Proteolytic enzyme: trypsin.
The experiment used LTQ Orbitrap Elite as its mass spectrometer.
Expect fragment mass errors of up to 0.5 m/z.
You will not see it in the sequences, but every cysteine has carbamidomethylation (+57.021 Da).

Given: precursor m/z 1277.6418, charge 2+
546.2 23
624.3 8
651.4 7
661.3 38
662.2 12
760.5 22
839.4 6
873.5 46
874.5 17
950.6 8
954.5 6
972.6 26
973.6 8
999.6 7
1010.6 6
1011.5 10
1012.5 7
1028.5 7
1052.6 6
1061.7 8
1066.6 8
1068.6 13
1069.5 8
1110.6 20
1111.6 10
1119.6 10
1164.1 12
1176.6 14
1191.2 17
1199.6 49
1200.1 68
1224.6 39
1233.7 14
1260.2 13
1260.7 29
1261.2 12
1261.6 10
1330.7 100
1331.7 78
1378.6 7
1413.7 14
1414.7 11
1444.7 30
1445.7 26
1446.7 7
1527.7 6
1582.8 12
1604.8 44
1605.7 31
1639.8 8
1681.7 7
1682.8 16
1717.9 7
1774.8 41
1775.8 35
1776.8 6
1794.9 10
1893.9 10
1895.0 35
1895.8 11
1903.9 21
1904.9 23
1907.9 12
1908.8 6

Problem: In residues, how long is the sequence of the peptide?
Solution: It has 25 residues.

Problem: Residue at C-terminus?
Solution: R = arginine.

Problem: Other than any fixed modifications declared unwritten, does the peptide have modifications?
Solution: No modification to report.

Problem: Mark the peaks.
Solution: y4 = 546.2, y5 +D = 661.3, y6 +V = 760.5, y7 +L = 873.5, y8 +V = 972.6, y9 +F = 1119.6, y10 +G = 1176.6, y11 +G = 1233.7, y12 +P = 1330.7, y13 +N = 1444.7, y14 +C = 1604.8, y15 +L = 1717.9, y16 +G = 1774.8, y17 +E = 1903.9, y23^2+ = 1199.6, b8 = 651.4, b11 +EGL = 950.6, b12 +C = 1110.6, b13 +N = 1224.6, b15 +PG = 1378.6, b17 +GF = 1582.8, b18 +V = 1681.7, b19 +L = 1794.9, b20 +V = 1893.9, y8-H2O = 954.5, y5 M+1 = 662.2, y7 M+1 = 874.5, y8 M+1 = 973.6, b12 M+1 = 1111.6, y12 M+1 = 1331.7, y13 M+1 = 1445.7, y14 M+1 = 1605.7, y16 M+1 = 1775.8, y17 M+1 = 1904.9

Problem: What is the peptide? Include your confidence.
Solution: GVPAVAGVEGLCNPGGFVLVDENQR (firm, 99%)

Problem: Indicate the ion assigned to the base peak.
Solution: m/z 1330.7 is assigned as y12, that is, the last 12 residues (PGGFVLVDENQR), charge 1+.

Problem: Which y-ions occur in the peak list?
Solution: y4, y5, y6, y7, y8, y9, y10, y11, y12, y13, y14, y15, y16, y17 and y23.

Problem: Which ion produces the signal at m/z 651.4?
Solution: The peak at m/z 651.4 is the ion b8, which here means the first 8 residues (GVPAVAGV), charge 1+.